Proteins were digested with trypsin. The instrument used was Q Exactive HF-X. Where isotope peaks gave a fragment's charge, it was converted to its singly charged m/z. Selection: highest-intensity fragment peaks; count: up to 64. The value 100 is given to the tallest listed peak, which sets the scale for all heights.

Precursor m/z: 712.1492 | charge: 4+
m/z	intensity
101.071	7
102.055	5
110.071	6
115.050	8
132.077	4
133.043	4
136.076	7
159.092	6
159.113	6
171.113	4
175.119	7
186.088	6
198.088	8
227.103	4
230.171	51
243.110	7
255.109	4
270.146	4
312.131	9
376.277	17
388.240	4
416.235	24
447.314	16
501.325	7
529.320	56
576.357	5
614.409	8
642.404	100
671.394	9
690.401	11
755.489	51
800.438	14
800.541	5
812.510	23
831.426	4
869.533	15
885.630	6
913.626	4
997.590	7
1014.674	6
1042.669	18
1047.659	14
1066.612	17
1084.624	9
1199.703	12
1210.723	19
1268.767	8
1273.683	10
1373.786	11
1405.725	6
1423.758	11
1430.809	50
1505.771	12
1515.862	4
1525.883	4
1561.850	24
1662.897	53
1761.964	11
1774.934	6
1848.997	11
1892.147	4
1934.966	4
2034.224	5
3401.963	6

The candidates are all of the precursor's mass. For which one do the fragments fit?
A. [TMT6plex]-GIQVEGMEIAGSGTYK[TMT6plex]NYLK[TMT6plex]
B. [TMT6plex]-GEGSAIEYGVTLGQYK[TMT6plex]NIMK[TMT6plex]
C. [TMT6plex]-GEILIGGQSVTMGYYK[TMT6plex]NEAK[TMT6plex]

Answer: C
Totals of matched b and y ions: 1 for A, 2 for B and 20 for C.

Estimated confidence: high
Matched peaks:
101.071  imm Q
102.055  imm E
115.050  int(GG)
136.076  imm Y
171.113  int(IG)
186.088  int(GQ)
230.171  cleaved tag
243.110  int(GGQ)
376.277  y1
388.240  a2
416.235  b2
447.314  y2
501.325  a3
529.320  b3
576.357  y3
614.409  a4
642.404  b4
690.401  y4
755.489  b5
812.510  b6
869.533  b7
997.590  b8
1047.659  y5
1066.612  b9-H2O
1084.624  b9
1210.723  y6
1373.786  y7
1430.809  y8
1561.850  y9
1662.897  y10
1761.964  y11
1848.997  y12